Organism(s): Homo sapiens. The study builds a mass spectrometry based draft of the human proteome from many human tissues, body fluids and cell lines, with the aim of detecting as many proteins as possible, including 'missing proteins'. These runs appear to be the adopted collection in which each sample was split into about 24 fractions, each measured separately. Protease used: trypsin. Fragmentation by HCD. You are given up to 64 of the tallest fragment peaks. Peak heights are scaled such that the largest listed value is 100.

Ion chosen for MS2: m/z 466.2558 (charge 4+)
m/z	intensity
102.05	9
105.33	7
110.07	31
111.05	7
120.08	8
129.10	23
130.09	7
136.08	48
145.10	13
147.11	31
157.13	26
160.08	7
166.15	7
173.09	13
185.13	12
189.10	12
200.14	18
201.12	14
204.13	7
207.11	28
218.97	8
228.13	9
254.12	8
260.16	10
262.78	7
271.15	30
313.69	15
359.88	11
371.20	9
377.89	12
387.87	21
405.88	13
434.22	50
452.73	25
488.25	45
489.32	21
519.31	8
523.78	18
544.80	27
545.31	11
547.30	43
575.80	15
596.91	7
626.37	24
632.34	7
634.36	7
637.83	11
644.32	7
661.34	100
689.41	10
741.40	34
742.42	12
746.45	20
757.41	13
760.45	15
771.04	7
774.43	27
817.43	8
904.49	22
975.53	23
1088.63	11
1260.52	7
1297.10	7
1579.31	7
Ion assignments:
y1 147.11
y4 489.32
y5 626.37
y5++ 313.69
y6 741.40
y6++ 371.20
y7++ 452.73
y8++ 488.25
y9++ 544.80
b2 271.15
b3 434.22
b4 547.30
b5 661.34
b6 774.43
y1-H2O 129.10
y1-NH3 130.09
b2-NH3 254.12
b5-NH3 644.32
b6-NH3 757.41
LA-CO internal 157.13
LA internal 185.13
IN-CO internal 200.14
IN internal 228.13
imm. H 110.07
imm. Y 136.08
Match: NRYINILAYDHSRVK (confident)
Modified residues: none; Chemical formula: C83H132N26O23; Mass error: -0.9 ppm; Bonds covered: 11 of 14; Taxon: Homo sapiens; Precursor neutral mass: 1860.994 Da; Order not shown by the fragments: N1-R2, S12-V14